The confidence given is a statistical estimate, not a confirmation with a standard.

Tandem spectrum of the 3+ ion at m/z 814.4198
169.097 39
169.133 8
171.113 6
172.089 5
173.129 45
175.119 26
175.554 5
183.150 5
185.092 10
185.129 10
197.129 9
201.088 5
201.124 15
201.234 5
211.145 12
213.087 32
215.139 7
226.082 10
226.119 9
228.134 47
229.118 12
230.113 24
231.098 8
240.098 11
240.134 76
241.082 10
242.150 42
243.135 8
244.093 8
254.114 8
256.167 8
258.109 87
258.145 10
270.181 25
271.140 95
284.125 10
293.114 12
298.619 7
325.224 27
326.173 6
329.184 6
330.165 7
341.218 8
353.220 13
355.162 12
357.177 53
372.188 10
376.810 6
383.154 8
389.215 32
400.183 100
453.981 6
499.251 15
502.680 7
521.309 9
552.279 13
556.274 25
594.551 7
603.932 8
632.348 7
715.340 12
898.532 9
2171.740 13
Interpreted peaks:
b3 400.183
b2 271.140
internal PAA 240.134
internal QEV 357.177
y3 389.215
internal GVL 270.181
b5 556.274
b4 499.251
y4 552.279
internal PAAI 353.220
y5 715.340
y2-NH3 258.145
a3 372.188
b2-NH3 254.114
internal VLQ 341.218
b3-NH3 383.154
internal VGV 256.167
Ranking: {"[Carbamyl]-VQEVGVLQPAAISVYEYYNQK": "40%"}
Observed mass: 2440.238 Da

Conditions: Protease used: trypsin. These are HCD spectra acquired on Q Exactive.